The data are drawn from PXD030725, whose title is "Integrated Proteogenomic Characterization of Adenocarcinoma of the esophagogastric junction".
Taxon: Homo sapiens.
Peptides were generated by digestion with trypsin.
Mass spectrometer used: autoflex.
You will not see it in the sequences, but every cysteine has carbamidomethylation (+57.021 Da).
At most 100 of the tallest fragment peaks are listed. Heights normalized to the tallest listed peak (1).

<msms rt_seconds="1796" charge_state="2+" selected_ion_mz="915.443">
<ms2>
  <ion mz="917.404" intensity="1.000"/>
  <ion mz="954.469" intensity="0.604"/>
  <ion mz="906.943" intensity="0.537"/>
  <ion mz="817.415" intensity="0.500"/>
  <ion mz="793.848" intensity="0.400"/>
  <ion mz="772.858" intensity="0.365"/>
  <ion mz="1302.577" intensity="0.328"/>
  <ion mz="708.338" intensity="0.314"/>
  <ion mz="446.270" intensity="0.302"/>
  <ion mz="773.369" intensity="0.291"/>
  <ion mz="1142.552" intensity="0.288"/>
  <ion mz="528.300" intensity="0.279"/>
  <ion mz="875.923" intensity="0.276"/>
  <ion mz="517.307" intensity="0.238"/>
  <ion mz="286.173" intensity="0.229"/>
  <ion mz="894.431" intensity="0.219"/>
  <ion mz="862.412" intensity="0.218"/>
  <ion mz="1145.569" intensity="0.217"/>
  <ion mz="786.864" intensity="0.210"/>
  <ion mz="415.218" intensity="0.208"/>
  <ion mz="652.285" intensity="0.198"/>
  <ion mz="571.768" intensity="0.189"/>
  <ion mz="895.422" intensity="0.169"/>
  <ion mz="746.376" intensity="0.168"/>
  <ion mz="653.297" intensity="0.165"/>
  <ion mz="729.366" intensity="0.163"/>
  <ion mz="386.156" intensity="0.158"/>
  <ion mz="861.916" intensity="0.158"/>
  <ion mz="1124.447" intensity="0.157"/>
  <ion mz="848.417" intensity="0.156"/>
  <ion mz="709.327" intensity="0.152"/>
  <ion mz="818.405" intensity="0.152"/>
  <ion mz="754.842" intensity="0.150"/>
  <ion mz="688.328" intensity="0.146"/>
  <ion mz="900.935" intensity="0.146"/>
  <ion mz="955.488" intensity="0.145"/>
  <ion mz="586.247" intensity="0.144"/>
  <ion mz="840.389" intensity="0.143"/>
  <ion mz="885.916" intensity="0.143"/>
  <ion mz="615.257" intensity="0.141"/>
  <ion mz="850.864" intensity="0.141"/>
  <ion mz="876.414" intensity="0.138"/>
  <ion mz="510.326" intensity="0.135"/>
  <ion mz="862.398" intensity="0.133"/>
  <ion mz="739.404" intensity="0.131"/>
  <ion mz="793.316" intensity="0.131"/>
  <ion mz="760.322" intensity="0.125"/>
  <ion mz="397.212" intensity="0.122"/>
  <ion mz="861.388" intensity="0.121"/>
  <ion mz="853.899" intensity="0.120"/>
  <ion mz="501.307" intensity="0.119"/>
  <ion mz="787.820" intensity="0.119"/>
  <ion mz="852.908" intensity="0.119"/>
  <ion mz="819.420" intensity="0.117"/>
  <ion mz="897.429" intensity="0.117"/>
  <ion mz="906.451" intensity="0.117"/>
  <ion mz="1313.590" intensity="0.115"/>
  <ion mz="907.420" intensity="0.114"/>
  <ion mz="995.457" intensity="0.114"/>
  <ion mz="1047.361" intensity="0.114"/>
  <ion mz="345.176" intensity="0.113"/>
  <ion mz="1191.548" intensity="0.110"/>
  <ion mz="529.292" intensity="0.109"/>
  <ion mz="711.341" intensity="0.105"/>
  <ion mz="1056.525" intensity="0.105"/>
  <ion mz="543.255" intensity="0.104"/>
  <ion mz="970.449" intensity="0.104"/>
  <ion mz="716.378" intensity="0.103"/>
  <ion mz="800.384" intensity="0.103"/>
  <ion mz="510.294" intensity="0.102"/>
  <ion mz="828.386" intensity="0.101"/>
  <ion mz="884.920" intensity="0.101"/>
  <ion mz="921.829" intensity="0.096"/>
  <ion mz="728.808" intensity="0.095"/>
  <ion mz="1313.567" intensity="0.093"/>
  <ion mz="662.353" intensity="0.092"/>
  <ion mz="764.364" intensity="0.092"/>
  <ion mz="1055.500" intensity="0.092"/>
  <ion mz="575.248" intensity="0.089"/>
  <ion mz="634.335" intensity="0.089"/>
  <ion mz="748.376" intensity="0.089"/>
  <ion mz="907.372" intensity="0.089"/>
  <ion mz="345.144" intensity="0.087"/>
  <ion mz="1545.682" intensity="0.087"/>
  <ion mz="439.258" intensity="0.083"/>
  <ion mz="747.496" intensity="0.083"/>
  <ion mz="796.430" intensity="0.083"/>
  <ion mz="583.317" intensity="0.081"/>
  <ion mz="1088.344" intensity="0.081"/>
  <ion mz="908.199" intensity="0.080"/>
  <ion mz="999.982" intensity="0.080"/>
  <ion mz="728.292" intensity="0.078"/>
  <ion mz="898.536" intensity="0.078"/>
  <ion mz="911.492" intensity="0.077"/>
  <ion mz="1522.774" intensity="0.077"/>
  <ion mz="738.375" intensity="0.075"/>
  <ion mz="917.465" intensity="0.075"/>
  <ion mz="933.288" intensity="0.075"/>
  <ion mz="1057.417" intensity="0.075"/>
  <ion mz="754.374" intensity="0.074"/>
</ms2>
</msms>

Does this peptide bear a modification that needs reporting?
No, none to report.

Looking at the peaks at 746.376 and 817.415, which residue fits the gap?
Spacing 71.039 -> alanine (A), residue mass 71.037.

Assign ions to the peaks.
y9	954.47
y8	817.42
y14²⁺	772.86
y12	1302.58
y13²⁺	708.34
y4	446.27
y11	1142.55
b5	528.30
y5	517.31
b3	286.17
b4	415.22
y7	746.38
a8	848.42
b6	688.33
b8	876.41
b4-H2O	397.21
b12	1313.59
b9-H2O	995.46
y8-NH3	800.38
b5-H2O	510.29
b16²⁺	828.39

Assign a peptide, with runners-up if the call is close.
{"ATIELCSTHANDASALR": "99%"}

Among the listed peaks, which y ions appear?
y4, y5, y7, y8, y9, y11, y12, y13 and y14.